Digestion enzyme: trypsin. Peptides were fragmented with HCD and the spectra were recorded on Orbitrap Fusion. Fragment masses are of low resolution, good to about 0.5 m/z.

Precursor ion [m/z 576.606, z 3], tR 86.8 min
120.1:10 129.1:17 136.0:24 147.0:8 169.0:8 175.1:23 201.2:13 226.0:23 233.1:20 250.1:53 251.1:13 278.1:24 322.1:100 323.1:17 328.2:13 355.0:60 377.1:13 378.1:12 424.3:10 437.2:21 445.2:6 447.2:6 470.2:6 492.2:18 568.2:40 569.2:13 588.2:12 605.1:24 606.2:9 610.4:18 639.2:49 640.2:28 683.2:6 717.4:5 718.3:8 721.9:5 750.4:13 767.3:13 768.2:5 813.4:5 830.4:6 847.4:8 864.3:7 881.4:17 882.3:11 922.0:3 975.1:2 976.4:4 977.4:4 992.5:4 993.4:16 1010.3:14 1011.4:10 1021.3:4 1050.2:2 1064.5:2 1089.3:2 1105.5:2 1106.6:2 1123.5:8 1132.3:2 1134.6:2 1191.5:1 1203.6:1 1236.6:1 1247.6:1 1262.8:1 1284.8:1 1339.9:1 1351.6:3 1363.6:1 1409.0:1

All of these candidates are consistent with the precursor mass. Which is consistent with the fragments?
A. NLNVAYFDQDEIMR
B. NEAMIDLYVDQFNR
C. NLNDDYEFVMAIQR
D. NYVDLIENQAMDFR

Answer: D
b and y ions that find a matching peak: 2 for A, 1 for B, 6 for C and 18 for D.

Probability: 99%
Peak labels:
- 175.1: y1+
- 322.1: y2+
- 437.2: y3+
- 568.2: y4+
- 639.2: y5+
- 767.3: y6+
- 881.4: y7+
- 1010.3: y8+
- 1123.5: y9+
- 1236.6: y10+
- 1351.6: y11+
- 278.1: b2+
- 377.1: b3+
- 492.2: b4+
- 605.1: b5+
- 718.3: b6+
- 847.4: b7+
- 424.3: b7++
- 864.3: y7-NH3+
- 993.4: y8-NH3+
- 588.2: b5-NH3+
- 830.4: b7-NH3+
- 250.1: a2+
- 120.1: imm F
- 136.0: imm Y
- 569.2: y4+ 13C
- 606.2: b5+ 13C
- 768.2: y6+ 13C
- 882.3: y7+ 13C
- 1011.4: y8+ 13C